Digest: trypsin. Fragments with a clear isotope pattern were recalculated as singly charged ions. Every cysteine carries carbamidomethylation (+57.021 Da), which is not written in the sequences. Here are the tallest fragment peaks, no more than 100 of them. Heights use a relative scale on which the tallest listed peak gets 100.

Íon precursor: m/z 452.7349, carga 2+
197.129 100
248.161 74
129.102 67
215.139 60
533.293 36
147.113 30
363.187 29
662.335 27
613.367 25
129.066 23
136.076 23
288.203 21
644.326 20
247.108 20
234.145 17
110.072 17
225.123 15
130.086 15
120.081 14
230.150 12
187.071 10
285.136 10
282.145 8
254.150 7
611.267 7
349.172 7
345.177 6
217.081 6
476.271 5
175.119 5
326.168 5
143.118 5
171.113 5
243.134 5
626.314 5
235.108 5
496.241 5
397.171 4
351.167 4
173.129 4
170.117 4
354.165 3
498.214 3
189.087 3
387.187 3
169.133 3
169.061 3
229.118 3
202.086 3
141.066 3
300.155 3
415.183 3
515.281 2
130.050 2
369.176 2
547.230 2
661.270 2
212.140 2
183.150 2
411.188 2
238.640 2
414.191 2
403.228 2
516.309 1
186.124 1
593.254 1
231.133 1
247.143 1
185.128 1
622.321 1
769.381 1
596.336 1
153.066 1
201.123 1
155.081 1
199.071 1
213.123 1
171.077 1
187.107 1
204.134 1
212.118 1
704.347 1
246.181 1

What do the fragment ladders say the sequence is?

A precursor at m/z 452.7349 with charge 2+ means a neutral mass of 903.455 Da.

In the y series, reading runs from the C-terminus and begins at water plus a proton (19.018):
y1 147.113: +128.095 = K
y2 248.161: +101.048 = T
y3 363.187: +115.026 = D
y4 476.271: +113.084 = L/I
y5 533.293: +57.022 = G
y6 662.335: +129.042 = E
The last y ion falls 242.13 short of MH+, which corresponds to tentatively E + L/I, or K + N, order unknown

From these steps alone: [242.13 Da]EGLDTK. L is written for L/I.

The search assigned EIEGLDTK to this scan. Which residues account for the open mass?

EI accounts for the 242.13 gap (calc. 242.127).
The peptide's calculated mass is 903.455 Da.

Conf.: 99%
Interpreted peaks:
129.102,y1-H2O
130.086,y1-NH3
143.118,int. GL-CO
147.113,y1
169.061,int. EG-H2O
171.113,int. GL
187.071,int. EG
189.087,int. DT-CO
199.071,int. DT-H2O
201.123,int. LD-CO
215.139,a2
217.081,int. DT
225.123,b2-H2O
229.118,int. LD
230.150,y2-H2O
231.133,y2-NH3
238.640,y4++
243.134,b2
248.161,y2
282.145,int. IEG-H2O
300.155,int. IEG
345.177,y3-H2O
354.165,b3-H2O
363.187,y3
387.187,int. GLDT
411.188,b4-H2O
415.183,int. EGLD
476.271,y4
515.281,y5-H2O
533.293,y5
644.326,y6-H2O
662.335,y6